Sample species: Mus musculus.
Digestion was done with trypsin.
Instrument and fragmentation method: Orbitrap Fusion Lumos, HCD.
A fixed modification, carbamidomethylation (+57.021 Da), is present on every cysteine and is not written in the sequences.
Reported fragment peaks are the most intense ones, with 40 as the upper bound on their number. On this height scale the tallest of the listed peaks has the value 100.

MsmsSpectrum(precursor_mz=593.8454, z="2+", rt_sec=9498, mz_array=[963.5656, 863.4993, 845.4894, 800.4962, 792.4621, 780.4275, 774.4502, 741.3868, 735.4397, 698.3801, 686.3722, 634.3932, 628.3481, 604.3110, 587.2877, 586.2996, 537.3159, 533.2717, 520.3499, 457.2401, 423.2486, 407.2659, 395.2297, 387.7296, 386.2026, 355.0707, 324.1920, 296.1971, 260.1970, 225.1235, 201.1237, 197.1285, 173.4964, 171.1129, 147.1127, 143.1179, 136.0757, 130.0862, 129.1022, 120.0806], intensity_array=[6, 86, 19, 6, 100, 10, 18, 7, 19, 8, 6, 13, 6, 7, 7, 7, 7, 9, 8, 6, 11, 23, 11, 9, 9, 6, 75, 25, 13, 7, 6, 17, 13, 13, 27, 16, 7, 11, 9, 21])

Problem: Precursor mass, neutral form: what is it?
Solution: 1185.676 Da. Working: subtract the proton mass 1.00728 from the m/z, then multiply by 2.

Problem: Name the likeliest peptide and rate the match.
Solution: [-17.0265]-QIVAGTNLFIK (0.99)

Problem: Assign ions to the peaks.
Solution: 147.1127 = y1, 260.1970 = y2, 407.2659 = y3, 520.3499 = y4, 634.3932 = y5, 735.4397 = y6, 792.4621 = y7, 863.4993 = y8, 225.1235 = b2, 324.1920 = b3, 395.2297 = b4, 780.4275 = b8, 129.1022 = y1-H2O, 130.0862 = y1-NH3, 774.4502 = y7-H2O, 387.7296 = y7-H2O^2, 845.4894 = y8-H2O, 423.2486 = y8-H2O^2, 197.1285 = a2, 296.1971 = a3, 143.1179 = VA-CO internal, 171.1129 = VA internal, 386.2026 = GTNL internal, 120.0806 = imm. F

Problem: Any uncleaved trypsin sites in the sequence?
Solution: Count: 0.

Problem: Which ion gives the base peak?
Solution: At m/z 792.4621: y7, corresponding to the last 7 residues (GTNLFIK), charge 1+.

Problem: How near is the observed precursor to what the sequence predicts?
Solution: Error in ppm: +0.4 (calculated m/z 593.8452).